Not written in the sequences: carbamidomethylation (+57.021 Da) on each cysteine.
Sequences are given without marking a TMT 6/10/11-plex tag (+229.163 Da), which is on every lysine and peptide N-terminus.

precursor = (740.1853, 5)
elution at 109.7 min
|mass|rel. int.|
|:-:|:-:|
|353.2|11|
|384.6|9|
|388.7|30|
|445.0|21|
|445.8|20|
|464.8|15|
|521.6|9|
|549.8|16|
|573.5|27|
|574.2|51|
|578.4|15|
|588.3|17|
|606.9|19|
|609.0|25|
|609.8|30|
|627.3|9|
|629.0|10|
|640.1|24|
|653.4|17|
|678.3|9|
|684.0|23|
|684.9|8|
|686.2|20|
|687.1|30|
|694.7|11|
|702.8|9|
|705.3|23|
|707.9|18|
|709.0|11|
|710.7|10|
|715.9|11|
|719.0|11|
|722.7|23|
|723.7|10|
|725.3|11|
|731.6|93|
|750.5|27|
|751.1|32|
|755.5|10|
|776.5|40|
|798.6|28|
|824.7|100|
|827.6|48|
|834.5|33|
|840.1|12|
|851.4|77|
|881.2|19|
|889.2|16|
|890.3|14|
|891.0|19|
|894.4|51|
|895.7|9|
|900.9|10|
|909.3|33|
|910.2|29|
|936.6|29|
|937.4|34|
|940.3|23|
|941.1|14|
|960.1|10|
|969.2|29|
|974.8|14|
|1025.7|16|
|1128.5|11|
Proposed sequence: SSAVMALQEASEAYLVGLFEDTNLCAIHAK
Confidence in the match: 0.99
Alternative assignments: none close
Calculated monoisotopic mass: 3695.8945 Da
Precursor error: -1.2 ppm
Share of listed intensity explained: 35%
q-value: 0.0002
Residues whose order the peaks leave open: S1-V4, L7-Q8, S11-L15, V16-G17, E20-D21, T22-K30
Matched peaks: 574.2 b4, 629.0 y9++, 705.3 b5, 750.5 y5-H2O, 751.1 y11++, 776.5 b6, 824.7 y12++, 827.6 y20+++, 851.4 y21+++, 891.0 b15++, 894.4 y22+++, 969.2 b17++, 1025.7 b18++

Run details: Sample from Mus musculus. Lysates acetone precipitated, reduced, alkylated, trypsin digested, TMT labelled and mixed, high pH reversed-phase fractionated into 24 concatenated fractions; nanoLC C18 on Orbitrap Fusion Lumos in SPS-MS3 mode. Enzyme: trypsin. Ions fragmented via CID. Fragments were measured at unit resolution, so match them within 0.5 m/z.